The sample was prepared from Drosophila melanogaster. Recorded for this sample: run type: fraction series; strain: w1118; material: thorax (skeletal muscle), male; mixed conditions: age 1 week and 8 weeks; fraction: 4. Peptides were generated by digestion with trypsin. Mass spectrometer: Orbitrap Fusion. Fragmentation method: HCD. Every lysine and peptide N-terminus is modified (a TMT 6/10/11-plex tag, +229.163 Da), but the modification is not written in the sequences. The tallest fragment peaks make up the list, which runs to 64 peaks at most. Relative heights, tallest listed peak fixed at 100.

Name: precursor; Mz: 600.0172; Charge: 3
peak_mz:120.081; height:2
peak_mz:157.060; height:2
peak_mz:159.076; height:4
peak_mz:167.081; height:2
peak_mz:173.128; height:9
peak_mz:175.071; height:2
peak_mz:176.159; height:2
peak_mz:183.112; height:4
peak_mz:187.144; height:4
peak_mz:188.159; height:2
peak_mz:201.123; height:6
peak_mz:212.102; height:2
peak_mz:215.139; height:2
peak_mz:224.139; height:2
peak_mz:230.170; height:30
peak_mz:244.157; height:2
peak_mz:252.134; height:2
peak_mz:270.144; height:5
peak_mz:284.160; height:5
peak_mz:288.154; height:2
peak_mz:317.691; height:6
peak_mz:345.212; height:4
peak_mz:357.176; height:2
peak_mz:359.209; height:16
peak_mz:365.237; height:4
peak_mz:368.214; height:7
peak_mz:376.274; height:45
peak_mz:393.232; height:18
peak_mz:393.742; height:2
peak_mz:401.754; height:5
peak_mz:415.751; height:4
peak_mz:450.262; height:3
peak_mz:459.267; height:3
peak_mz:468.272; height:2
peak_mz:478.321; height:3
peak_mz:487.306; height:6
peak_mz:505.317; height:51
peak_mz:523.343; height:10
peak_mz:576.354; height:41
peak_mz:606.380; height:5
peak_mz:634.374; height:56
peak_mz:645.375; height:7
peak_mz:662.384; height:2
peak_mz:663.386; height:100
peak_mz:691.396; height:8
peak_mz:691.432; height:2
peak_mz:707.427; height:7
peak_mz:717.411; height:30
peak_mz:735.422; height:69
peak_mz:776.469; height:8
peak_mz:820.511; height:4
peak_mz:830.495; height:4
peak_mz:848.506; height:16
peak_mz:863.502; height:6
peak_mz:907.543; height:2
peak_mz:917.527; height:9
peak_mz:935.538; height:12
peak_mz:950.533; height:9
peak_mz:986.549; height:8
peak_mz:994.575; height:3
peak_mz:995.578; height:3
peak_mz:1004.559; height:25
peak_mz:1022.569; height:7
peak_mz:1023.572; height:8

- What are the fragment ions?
  y1 376.274
y2 505.317
y3 576.354
y4 663.386
y5 776.469
y6 863.502
y7 950.533
b1 393.232
b3 634.374
b4 735.422
b5 848.506
b6 935.538
b7 1022.569
y2-H2O 487.306
y2-H2O^2+ 244.157
y4-H2O 645.375
b4-H2O 717.411
b5-H2O 830.495
b6-H2O 917.527
b7-H2O 1004.559
a1 365.237
a2 478.321
a3 606.380
a4 707.427
a5 820.511
a6 907.543
a7 994.575
int(SS-H2O) 157.060
int(SA) 159.076
int(LS-CO) 173.128
int(SS) 175.071
int(LS-H2O) 183.112
int(TL-CO) 187.144
int(LS) 201.123
int(TL) 215.139
int(LSS-H2O) 270.144
int(LSS) 288.154
intact tag 230.170
a7 13C 995.578
b7 13C 1023.572

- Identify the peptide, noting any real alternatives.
  YLQTLSSISAEK
Reliability: confident
Other possibilities: none found

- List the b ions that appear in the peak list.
  b1, b3, b4, b5, b6 and b7.

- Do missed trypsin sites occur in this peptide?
  Zero missed sites.

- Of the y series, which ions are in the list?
  y1, y2, y3, y4, y5, y6 and y7.